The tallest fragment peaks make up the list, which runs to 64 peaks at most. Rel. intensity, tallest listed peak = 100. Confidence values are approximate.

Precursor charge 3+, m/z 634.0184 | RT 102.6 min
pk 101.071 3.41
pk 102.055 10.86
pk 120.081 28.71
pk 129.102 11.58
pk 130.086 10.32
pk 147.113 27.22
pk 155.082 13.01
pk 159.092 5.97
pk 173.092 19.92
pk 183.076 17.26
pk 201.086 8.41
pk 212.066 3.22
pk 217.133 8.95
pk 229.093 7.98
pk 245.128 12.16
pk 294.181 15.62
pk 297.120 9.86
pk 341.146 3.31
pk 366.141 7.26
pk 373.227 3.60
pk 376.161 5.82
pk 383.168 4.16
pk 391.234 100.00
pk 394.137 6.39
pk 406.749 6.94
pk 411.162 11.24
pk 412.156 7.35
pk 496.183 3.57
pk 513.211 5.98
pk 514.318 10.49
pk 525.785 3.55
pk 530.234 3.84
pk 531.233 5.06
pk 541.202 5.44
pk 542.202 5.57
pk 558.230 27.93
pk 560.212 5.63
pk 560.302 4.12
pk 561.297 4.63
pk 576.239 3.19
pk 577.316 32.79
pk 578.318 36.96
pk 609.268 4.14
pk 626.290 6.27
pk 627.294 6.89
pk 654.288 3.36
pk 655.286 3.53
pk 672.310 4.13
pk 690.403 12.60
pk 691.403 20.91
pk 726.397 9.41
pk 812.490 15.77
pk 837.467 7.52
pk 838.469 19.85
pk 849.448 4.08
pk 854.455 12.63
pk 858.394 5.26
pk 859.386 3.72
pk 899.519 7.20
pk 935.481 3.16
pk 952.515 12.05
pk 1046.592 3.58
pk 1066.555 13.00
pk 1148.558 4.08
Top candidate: MRILPDQFSPLNEVLK
Conf.: high
Alternative assignments: none in contention
PTMs: none
Explained intensity: 22%
Cleavages seen: 6 of 15
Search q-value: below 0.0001
Species: Mus musculus
Neutral mass: 1899.033 Da
Residues whose order the peaks leave open: M1-L4, P5-D6, P10-L15
Peak identities: y1 at 147.11; y7 at 812.49; y7 2+ at 406.75; y8 at 899.52; y9 at 1046.59; b4 at 514.32; b6 at 726.40; b7 at 854.46; y1-H2O at 129.10; y1-NH3 at 130.09; imm. Q at 101.07; imm. E at 102.06; imm. F at 120.08
Probable second peptide in the scan: EANNFLWPFK, 2+, precursor 633.32. Ions: b2 at 201.09; y2 at 294.18; y3 at 391.23; b5 at 576.24; y4 at 577.32; y5 at 690.40; y6 at 837.47

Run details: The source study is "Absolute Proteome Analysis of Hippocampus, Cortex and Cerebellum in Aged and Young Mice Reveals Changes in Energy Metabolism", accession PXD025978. Derived from Mus musculus. Sample conditions: strain: C57BL/10J; extract: SDS lysate, MED FASP LysC and trypsin digest. Digestion enzyme: trypsin. Spectra were recorded on Q Exactive HF using HCD fragmentation.